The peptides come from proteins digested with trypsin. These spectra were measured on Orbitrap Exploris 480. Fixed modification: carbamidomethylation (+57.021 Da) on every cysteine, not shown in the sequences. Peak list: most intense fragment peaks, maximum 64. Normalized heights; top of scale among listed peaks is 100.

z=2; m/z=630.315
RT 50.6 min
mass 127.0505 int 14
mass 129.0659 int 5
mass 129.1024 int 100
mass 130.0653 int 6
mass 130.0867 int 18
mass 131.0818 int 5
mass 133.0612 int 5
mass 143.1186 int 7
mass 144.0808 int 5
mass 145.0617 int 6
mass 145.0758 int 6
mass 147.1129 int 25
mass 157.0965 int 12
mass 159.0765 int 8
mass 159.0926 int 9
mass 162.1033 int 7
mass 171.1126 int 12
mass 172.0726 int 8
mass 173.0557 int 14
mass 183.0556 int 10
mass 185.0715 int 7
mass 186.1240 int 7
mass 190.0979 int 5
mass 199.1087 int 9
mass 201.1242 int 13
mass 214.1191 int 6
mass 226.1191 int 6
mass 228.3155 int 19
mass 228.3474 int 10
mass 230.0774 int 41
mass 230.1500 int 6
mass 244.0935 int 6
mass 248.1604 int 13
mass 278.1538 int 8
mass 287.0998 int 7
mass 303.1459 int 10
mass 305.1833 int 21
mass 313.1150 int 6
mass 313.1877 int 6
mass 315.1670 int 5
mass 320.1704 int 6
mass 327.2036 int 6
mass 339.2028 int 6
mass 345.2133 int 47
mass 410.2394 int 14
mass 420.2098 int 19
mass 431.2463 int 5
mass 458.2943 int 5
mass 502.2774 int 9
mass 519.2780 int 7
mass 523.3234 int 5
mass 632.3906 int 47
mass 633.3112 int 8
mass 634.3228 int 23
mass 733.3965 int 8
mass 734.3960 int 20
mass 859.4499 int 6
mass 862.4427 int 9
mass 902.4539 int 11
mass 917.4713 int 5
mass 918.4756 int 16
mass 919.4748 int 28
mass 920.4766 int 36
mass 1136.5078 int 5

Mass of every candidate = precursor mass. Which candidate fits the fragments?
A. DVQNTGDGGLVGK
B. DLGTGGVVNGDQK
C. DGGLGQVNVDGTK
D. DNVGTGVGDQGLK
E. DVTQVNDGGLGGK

It is C, DGGLGQVNVDGTK.

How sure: 99%
Peak assignments: y1 147.1129, y2 248.1604, y3 305.1833, y4 420.2098, y5 519.2780, y9 917.4713, b2 173.0557, b3 230.0774, y1-H2O 129.1024, y1-NH3 130.0867, y2-H2O 230.1500, a2 145.0617, internal VNV 313.1877